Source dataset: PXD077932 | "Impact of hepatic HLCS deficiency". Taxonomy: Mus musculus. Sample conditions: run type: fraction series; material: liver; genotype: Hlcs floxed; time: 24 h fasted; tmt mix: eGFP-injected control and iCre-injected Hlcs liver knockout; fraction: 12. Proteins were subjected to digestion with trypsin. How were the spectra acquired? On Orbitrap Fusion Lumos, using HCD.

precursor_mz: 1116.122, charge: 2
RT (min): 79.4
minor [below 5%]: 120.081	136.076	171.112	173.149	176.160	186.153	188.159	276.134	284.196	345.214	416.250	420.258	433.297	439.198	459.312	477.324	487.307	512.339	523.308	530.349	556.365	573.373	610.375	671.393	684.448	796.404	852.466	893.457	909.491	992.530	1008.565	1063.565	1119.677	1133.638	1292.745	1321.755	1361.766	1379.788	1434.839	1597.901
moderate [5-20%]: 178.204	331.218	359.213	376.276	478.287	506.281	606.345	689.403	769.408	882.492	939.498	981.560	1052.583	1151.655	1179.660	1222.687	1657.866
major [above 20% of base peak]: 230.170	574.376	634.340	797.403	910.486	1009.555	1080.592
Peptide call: (tmt)-EFQYLVAVLSYDPTK(tmt)
Assignment confidence: 99%
Mods: a TMT 6/10/11-plex tag on the N-terminus and a TMT 6/10/11-plex tag on K15
Theoretical neutral mass: 2230.2291 Da
Ions assigned: imm F at 120.08, imm Y at 136.08, internal VA at 171.11, intact tag at 230.17, internal FQ at 276.13, internal LVA at 284.20, a1 at 331.22, b1 at 359.21, y1 at 376.28, internal FQY at 439.20, y2-H2O at 459.31, y2 at 477.32, a2 at 478.29, b2 at 506.28, y3-H2O at 556.37, y3 at 574.38, a3 at 606.35, b3 at 634.34, y4-H2O at 671.39, y4 at 689.40, a4 at 769.41, b4 at 797.40, y5 at 852.47, a5 at 882.49, b5-NH3 at 893.46, b5 at 910.49, y6 at 939.50, a6 at 981.56, b6-NH3 at 992.53, b6 at 1009.56, y7 at 1052.58, b7-NH3 at 1063.57, b7 at 1080.59, y8-H2O at 1133.64, y8 at 1151.66, b8 at 1179.66, y9 at 1222.69, b9 at 1292.75, y10 at 1321.76, b10-H2O at 1361.77, b10 at 1379.79, y11 at 1434.84, y12 at 1597.90, b12 at 1657.87